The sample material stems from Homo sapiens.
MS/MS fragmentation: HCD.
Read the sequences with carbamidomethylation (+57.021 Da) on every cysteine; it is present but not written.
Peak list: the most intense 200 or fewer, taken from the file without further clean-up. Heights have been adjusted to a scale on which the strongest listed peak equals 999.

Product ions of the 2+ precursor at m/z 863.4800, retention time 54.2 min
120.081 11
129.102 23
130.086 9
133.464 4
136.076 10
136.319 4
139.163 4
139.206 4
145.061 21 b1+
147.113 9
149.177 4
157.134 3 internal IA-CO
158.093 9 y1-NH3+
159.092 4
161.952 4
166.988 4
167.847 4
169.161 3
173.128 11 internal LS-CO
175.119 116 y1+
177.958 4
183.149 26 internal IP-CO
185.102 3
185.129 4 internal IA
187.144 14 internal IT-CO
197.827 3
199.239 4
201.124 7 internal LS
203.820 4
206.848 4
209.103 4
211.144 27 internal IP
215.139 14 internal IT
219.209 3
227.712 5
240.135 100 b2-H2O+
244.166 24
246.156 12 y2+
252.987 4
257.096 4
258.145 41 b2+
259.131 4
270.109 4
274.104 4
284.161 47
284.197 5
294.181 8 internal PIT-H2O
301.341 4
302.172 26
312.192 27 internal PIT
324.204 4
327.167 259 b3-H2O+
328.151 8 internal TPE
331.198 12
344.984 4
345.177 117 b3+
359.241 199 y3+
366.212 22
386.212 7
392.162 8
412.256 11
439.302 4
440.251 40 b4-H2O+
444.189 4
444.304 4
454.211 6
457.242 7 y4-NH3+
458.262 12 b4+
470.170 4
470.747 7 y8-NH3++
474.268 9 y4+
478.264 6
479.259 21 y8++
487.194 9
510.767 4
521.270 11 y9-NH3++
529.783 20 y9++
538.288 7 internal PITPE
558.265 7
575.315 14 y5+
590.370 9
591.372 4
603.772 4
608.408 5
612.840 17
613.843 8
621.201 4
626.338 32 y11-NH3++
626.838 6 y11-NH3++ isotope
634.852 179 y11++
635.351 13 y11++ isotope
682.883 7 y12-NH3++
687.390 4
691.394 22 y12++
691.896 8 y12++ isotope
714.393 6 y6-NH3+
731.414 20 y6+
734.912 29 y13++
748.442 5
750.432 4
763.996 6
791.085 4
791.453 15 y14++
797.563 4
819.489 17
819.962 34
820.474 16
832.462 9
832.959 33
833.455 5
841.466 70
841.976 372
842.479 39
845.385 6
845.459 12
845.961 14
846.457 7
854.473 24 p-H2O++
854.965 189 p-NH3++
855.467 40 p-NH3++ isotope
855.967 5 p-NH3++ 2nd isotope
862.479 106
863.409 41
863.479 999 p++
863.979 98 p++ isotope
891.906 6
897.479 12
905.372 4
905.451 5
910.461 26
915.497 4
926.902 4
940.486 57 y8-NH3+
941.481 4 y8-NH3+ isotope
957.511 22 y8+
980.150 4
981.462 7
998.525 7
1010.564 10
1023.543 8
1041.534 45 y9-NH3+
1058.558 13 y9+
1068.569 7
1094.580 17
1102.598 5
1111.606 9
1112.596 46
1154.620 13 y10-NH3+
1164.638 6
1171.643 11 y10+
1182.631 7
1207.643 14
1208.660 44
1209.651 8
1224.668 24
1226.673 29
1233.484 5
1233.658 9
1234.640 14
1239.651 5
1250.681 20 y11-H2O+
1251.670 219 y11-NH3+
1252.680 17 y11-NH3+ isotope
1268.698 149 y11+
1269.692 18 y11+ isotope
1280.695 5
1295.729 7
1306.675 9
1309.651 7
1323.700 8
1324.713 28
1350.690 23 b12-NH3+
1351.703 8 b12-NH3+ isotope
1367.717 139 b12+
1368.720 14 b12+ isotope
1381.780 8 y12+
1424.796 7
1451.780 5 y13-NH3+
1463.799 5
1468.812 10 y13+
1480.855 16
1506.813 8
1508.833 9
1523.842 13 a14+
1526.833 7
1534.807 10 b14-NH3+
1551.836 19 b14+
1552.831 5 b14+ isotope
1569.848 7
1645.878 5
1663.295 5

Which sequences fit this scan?
(+43.01)-TLSIPITPERTDIAR
Reliability: 0.99

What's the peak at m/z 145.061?
Assignment for m/z 145.061: b1+, i.e. the first residue (T), charge 1+.

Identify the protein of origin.
Eukaryotic translation initiation factor 3 subunit A (EIF3A, Q14152), residues 326 to 340.

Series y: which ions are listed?
y1, y2, y3, y4, y5, y6, y8, y9, y10, y11, y12, y13 and y14.